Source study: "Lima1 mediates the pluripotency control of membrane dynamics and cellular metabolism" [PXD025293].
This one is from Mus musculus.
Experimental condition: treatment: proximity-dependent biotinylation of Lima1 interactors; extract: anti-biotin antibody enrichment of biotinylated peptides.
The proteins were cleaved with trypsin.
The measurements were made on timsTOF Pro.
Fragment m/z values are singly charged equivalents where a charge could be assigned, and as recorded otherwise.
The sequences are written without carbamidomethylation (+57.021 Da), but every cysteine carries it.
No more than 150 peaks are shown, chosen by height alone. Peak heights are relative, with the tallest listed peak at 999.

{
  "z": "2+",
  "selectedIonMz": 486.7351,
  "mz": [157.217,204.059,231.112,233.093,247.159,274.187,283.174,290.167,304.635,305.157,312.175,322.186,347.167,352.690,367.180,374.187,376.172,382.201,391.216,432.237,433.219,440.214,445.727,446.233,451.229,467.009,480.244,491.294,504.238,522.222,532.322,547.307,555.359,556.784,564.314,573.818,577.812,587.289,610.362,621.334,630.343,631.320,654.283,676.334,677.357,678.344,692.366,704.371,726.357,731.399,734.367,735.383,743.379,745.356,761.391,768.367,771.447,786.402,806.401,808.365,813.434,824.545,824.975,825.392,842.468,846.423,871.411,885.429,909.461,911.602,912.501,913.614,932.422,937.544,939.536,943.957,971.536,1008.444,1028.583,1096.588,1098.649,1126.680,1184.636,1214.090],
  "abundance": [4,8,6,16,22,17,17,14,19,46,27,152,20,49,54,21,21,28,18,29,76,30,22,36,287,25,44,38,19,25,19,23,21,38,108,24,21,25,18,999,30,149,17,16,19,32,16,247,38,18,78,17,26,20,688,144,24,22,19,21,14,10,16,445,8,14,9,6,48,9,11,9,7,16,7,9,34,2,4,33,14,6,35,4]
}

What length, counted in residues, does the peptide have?
8 residues long.

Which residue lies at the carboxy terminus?
R (arginine).

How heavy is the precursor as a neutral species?
Neutral mass: 971.456 Da; formula: (m/z − 1.00728) × 2.

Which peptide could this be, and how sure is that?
{"FGM[Oxidation]GIEFR": 0.99}

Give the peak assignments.
y2+: 322.19
y3+: 451.23
y4+: 564.31
y5+: 621.33
y6+: 768.37
y7+: 825.39
y2-NH3+: 305.16
y3-H2O+: 433.22
y6-CH4SO+: 704.37
y6-NH3++: 376.17
y7-CH4SO+: 761.39
y7-NH3+: 808.37

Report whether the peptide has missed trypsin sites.
No.

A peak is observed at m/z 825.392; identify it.
That peak, m/z 825.392, is y7+: the last 7 residues (GMGIEFR), charge 1+.

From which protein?
FACT complex subunit SPT16 (Supt16h, Q920B9), residues 350 to 357; it is shared, with other genes numbering 1.

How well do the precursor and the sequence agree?
The theoretical m/z is 486.7340, which gives an error of +2.2 ppm.